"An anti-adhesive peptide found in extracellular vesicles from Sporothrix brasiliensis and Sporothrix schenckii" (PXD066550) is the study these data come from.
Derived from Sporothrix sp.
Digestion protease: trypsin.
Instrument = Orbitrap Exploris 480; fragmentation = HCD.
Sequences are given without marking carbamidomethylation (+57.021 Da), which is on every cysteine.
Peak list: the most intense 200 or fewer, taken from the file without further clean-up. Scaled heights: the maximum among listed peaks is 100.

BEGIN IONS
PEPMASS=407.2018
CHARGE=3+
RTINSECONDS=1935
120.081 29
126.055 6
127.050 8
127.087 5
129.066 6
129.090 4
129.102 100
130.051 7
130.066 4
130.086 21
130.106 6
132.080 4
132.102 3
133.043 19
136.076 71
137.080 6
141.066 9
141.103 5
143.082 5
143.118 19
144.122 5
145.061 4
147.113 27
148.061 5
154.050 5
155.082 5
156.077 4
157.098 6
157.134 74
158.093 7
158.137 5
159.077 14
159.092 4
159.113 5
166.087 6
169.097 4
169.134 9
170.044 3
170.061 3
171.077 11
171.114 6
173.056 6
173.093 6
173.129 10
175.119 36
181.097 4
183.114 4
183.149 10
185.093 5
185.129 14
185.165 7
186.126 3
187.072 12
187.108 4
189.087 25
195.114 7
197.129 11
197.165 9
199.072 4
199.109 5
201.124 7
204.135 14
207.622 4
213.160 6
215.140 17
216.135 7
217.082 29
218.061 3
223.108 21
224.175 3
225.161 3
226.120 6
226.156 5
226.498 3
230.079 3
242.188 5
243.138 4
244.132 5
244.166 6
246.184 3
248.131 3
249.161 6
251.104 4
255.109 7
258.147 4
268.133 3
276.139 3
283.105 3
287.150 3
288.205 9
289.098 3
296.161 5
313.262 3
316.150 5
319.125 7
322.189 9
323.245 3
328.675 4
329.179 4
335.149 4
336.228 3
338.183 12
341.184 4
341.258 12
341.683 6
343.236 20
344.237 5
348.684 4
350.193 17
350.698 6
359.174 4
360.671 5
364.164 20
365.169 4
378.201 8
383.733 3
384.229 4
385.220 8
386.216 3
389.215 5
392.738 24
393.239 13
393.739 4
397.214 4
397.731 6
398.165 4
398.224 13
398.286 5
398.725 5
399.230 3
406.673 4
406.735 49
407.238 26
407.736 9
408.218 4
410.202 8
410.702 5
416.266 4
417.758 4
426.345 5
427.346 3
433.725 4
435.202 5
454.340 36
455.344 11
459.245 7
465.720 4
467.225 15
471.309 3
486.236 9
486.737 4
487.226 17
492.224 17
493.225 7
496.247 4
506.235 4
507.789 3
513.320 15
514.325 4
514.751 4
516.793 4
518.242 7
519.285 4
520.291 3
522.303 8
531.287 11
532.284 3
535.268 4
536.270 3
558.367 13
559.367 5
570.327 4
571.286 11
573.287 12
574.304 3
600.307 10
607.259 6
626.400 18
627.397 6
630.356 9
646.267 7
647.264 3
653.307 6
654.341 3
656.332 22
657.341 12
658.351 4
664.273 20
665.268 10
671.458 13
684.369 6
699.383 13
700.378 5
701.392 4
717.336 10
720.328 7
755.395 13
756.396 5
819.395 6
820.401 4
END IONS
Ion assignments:
y1	175.119
y2	322.189
y3	459.245
y4	573.287
y4^2+	287.150
y5	720.328
y5^2+	360.671
y6	819.395
y6^2+	410.202
y8^2+	518.242
b2	185.129
y1-NH3	158.093
y5-CH4SO	656.332
y6-CH4SO	755.395
y6-CH4SO^2+	378.201
y7-H2O^2+	465.720
y8-CH4SO^2+	486.236
a2	157.134
a3	244.166
imm. F	120.081
a2 isotope	158.137
y6^2+ isotope	410.702
y8-CH4SO^2+ isotope	486.737
y5-CH4SO isotope	657.341
y6-CH4SO isotope	756.396
y6 isotope	820.401
Putative peptide: AISEVM[+15.9949]NHFR
Chance of being right: 0.99
PTMs: oxidation on M6
Chemical formula: C52H82N16O16S
Theoretical neutral mass: 1218.5815 Da
Precursor mass error: +1.7 ppm
Share of listed intensity explained: 18%
Bond coverage: 7 of 9
Protein: Alanine--tRNA ligase (ALA1, A0ABP0ANR3)
Residues: 863-872
Residues the ladder does not order: A1-I2, S3-E4